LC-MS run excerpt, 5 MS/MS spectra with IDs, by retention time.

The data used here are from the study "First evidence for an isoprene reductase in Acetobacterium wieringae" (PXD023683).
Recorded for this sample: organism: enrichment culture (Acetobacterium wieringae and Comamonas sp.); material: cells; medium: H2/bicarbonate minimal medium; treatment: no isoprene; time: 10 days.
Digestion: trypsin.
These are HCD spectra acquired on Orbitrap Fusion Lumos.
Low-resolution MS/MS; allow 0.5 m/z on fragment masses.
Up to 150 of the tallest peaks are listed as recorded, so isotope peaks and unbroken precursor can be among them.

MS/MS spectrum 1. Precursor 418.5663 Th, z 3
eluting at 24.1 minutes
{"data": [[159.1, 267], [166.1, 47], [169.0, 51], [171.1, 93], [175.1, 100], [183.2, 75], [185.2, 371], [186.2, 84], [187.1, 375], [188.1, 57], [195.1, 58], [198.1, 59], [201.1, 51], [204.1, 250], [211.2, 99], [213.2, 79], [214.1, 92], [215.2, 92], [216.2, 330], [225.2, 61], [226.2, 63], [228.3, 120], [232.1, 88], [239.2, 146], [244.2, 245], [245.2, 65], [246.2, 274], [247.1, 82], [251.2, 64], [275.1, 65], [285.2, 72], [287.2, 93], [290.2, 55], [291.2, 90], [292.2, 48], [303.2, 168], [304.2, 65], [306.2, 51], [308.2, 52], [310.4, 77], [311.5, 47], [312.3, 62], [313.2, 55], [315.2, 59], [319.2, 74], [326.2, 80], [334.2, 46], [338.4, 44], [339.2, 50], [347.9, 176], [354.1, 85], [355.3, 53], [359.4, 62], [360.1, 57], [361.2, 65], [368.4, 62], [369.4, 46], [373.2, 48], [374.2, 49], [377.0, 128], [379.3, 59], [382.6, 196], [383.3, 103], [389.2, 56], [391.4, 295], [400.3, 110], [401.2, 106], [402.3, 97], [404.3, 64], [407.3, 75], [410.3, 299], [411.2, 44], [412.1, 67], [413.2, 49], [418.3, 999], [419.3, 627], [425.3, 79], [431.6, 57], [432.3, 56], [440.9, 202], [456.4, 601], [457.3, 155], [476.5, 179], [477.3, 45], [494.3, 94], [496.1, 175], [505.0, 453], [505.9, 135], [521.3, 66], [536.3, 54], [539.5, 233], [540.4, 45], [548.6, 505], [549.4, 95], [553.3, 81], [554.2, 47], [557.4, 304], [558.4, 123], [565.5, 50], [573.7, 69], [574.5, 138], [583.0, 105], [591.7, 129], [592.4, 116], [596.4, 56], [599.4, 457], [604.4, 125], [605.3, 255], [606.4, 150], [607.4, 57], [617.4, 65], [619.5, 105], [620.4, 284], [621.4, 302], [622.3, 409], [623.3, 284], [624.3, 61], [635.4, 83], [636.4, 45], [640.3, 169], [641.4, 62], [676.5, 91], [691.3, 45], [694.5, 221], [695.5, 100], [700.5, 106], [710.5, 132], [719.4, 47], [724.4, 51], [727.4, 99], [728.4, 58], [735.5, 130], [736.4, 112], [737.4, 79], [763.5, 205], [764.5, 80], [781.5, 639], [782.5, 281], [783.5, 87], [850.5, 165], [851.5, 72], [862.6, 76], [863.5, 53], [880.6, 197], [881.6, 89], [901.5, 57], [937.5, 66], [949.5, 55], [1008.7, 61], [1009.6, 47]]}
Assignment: ASSGAVSHTPIVK
Confidence: almost certain, 99%
Modified residues: none
Matched intensity: 27%
Assigned peaks: 159.1 [b2] | 246.2 [y2] | 285.2 [b4-H2O] | 303.2 [b4] | 347.9 [y6++] | 359.4 [y3] | 374.2 [b5] | 391.4 [y7++] | 440.9 [y8++] | 456.4 [y4] | 457.3 [y4 isotope] | 476.5 [y9++] | 505.0 [y10++ or b11++] | 548.6 [y11++] | 557.4 [y5] | 558.4 [y5 isotope] | 694.5 [y6] | 695.5 [y6 isotope] | 781.5 [y7] | 782.5 [y7 isotope] | 880.6 [y8] | 881.6 [y8 isotope] | 1008.7 [y10] | 1009.6 [y10 isotope]

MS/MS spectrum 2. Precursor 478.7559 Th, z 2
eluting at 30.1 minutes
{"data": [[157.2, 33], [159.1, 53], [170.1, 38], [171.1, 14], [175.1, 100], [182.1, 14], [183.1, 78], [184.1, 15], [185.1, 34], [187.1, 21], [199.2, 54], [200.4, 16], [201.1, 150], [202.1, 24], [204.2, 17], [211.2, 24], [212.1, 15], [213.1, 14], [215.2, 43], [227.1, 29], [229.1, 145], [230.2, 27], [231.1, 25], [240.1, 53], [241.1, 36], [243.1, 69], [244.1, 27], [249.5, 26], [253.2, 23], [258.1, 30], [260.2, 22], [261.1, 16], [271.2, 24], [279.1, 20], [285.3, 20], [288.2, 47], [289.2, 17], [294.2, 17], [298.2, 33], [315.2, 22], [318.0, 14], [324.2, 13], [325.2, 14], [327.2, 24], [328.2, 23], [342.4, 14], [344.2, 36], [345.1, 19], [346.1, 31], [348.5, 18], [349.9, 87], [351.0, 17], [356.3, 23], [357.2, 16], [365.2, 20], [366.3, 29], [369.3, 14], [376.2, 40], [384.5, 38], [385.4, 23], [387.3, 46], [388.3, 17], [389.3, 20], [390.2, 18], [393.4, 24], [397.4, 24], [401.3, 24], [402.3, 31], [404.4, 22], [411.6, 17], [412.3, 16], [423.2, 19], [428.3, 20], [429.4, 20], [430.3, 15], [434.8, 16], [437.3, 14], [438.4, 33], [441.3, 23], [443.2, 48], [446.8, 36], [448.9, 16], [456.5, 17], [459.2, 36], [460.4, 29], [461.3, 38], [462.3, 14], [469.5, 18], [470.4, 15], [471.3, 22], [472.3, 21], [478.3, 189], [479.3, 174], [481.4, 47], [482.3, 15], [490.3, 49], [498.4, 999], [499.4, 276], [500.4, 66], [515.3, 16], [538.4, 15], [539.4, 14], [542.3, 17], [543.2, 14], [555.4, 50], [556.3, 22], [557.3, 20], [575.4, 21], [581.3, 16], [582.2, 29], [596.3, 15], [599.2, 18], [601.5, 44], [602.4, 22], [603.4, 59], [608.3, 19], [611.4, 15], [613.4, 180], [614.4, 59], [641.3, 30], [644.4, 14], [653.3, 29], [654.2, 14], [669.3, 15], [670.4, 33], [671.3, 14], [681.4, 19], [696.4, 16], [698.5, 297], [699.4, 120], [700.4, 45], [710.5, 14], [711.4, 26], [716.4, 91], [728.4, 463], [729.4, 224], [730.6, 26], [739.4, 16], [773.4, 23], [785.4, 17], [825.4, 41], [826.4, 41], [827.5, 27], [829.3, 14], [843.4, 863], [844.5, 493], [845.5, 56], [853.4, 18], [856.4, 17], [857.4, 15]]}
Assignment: IDDDPILR
Confidence: almost certain, 99%
Modified residues: none
Matched intensity: 52%
Assigned peaks: 157.2 [y1-H2O] | 175.1 [y1] | 201.1 [a2] | 211.2 [b2-H2O] | 229.1 [b2] | 288.2 [y2] | 344.2 [b3] | 401.3 [y3] | 441.3 [b4-H2O] | 459.2 [b4] | 498.4 [y4] | 499.4 [y4 isotope] | 613.4 [y5] | 614.4 [y5 isotope] | 711.4 [y6-NH3] | 728.4 [y6] | 729.4 [y6 isotope] | 825.4 [y7-H2O] | 826.4 [y7-NH3] | 827.5 [y7-NH3 isotope] | 843.4 [y7] | 844.5 [y7 isotope]

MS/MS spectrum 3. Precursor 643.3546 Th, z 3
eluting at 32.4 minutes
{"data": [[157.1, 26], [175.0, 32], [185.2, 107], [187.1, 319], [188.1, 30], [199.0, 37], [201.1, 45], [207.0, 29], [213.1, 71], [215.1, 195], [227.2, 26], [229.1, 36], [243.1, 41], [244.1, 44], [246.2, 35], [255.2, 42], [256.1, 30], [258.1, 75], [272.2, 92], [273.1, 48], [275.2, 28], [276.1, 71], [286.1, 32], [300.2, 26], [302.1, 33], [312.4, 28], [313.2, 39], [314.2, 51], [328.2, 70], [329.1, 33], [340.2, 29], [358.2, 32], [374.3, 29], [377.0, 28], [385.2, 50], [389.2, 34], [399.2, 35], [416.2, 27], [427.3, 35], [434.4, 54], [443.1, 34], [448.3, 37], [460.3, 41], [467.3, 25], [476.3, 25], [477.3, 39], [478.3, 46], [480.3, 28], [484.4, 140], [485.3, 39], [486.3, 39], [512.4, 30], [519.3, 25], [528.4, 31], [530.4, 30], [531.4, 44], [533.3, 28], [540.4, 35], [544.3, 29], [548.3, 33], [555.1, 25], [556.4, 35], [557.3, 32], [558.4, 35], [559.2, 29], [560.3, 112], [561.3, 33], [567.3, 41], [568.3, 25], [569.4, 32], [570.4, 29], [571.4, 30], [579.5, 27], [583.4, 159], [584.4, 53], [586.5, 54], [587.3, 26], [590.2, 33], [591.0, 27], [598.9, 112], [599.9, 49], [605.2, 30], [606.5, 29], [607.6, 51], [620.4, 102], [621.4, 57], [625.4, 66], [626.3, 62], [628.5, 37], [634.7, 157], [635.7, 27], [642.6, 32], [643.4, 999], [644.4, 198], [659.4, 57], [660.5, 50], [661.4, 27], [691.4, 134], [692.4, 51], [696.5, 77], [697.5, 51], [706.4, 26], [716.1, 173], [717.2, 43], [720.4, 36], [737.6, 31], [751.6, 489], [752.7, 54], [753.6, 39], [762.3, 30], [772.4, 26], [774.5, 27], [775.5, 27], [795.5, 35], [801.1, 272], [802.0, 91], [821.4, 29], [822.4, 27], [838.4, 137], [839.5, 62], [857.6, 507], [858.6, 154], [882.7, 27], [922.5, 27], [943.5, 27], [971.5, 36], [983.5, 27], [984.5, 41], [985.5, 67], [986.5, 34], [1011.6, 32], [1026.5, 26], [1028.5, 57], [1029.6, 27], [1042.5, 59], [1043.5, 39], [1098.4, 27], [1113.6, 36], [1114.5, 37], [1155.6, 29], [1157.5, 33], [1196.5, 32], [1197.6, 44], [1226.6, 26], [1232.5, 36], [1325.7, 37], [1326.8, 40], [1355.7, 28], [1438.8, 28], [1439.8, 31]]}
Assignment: TILVAYAPRPEGEAALEK
Confidence: almost certain, 99%
Modified residues: none
Matched intensity: 31%
Assigned peaks: 187.1 [a2] | 215.1 [b2] | 258.1 [y2-H2O] | 276.1 [y2] | 300.2 [a3] | 328.2 [b3] | 389.2 [y3] | 427.3 [b4] | 460.3 [y4] | 480.3 [b5-H2O] | 484.4 [b9-H2O++] | 531.4 [y5] | 598.9 [y11++] | 634.7 [y12++ or b12++] | 716.1 [y13++] | 751.6 [y14++] | 801.1 [y15++] | 857.6 [y16++] | 943.5 [y9] | 985.5 [b9] | 986.5 [b9 isotope] | 1196.5 [y11]

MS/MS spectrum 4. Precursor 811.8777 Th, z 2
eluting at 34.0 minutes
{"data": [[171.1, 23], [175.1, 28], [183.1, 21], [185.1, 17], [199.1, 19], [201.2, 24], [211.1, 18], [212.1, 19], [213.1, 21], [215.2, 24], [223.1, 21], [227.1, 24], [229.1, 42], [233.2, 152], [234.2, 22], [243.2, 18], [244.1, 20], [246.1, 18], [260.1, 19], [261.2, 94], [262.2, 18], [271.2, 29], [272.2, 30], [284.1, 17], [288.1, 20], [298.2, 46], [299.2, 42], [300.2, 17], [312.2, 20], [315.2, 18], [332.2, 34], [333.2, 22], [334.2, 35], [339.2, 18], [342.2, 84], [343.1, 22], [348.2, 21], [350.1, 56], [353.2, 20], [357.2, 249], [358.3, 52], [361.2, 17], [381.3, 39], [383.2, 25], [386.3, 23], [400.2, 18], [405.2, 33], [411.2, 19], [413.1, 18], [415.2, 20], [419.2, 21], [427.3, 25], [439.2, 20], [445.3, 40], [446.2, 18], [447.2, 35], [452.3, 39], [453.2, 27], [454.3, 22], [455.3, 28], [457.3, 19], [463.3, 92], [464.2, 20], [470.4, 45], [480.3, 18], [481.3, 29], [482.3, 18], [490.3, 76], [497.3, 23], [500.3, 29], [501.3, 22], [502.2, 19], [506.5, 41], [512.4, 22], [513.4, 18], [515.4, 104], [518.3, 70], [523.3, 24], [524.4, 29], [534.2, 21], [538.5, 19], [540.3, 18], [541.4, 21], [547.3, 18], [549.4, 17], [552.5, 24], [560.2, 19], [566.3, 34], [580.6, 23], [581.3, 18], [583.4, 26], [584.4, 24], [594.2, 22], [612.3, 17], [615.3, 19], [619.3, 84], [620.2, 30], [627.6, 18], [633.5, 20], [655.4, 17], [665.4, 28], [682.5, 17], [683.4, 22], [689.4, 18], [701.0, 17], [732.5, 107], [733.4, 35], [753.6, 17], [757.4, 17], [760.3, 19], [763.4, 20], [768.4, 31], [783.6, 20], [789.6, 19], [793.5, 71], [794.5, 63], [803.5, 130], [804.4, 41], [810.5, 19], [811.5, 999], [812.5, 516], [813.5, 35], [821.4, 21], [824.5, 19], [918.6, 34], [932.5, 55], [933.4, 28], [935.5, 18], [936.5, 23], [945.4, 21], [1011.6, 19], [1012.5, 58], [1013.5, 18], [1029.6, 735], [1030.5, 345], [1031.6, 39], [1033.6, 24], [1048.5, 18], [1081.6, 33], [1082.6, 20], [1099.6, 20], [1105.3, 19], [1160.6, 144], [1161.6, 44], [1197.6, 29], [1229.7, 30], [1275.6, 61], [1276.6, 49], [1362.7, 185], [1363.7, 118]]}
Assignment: LFSDMPEAIENSNR
Confidence: almost certain, 99%
Modified residues: none
Matched intensity: 39%
Assigned peaks: 233.2 [a2] | 243.2 [b2-H2O] | 261.2 [b2] | 271.2 [y2-H2O] | 272.2 [y2-NH3] | 348.2 [b3] | 445.3 [b4-H2O] | 463.3 [b4] | 464.2 [b4 isotope] | 490.3 [y4] | 515.4 [y9++] | 566.3 [a5] | 594.2 [b5] | 619.3 [y5] | 620.2 [y5 isotope] | 732.5 [y6] | 733.4 [y6 isotope] | 803.5 [y7] | 804.4 [y7 isotope] | 932.5 [y8] | 933.4 [y8 isotope] | 1011.6 [y9-H2O] | 1012.5 [y9-NH3] | 1013.5 [y9-NH3 isotope] | 1029.6 [y9] | 1030.5 [y9 isotope] | 1160.6 [y10] | 1161.6 [y10 isotope] | 1229.7 [b11-H2O] | 1275.6 [y11] | 1276.6 [y11 isotope] | 1362.7 [y12] | 1363.7 [y12 isotope]

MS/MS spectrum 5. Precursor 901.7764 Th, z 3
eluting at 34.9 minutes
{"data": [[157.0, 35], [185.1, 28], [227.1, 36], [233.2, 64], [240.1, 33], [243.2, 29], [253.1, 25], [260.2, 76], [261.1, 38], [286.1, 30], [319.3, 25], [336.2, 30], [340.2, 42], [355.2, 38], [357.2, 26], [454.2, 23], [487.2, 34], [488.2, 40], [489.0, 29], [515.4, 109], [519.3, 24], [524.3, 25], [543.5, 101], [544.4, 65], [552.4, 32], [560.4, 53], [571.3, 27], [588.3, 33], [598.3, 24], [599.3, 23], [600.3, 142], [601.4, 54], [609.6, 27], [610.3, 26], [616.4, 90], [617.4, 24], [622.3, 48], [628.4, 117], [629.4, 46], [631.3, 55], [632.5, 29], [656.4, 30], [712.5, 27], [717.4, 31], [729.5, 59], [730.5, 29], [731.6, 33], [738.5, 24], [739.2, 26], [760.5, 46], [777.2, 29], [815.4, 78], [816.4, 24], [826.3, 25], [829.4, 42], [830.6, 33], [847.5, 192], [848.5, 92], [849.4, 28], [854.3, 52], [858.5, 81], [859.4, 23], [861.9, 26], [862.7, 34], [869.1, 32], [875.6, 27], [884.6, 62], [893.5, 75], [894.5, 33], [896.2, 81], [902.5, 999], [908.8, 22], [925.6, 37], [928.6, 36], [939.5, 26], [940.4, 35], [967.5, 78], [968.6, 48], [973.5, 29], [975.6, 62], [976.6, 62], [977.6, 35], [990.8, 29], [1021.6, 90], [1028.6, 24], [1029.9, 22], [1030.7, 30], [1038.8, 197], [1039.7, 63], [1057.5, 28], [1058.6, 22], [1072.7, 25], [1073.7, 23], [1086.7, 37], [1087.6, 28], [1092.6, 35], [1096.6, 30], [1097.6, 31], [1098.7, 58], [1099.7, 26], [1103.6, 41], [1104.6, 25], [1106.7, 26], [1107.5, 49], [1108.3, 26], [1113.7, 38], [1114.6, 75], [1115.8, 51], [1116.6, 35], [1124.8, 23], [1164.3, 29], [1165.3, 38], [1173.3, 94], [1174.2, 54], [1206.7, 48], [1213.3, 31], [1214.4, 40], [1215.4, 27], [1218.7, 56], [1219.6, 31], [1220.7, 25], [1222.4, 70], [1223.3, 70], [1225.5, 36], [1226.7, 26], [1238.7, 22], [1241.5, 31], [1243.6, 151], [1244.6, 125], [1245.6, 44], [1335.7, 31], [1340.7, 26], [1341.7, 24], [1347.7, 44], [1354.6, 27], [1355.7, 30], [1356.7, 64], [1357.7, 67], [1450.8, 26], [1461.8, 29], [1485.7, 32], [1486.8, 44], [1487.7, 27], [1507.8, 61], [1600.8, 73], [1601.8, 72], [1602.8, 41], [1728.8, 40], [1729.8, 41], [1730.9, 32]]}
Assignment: FIDDHPELFEIEDQKSEASNVLK
Confidence: almost certain, 99%
Modified residues: none
Matched intensity: 33%
Assigned peaks: 233.2 [a2] | 260.2 [y2] | 560.4 [y5] | 622.3 [b10++] | 628.4 [b5] | 629.4 [b5 isotope] | 631.3 [y6] | 632.5 [y6 isotope] | 760.5 [y7] | 829.4 [y8-H2O] | 847.5 [y8] | 848.5 [y8 isotope] | 869.1 [y15++] | 896.2 [p-H2O+++] | 925.6 [y16++] | 939.5 [a8] | 967.5 [b8] | 968.6 [b8 isotope] | 975.6 [y9] | 1038.8 [y18++] | 1072.7 [b18++] | 1103.6 [y10] | 1104.6 [y10 isotope] | 1114.6 [b9] | 1115.8 [b9 isotope] | 1173.3 [b20++] | 1218.7 [y11] | 1219.6 [y11 isotope] | 1225.5 [b10-H2O] | 1226.7 [b10-H2O isotope] | 1243.6 [b10] | 1244.6 [b10 isotope] | 1347.7 [y12] | 1356.7 [b11] | 1357.7 [b11 isotope] | 1485.7 [b12] | 1600.8 [b13] | 1601.8 [b13 isotope] | 1728.8 [b14] | 1729.8 [b14 isotope]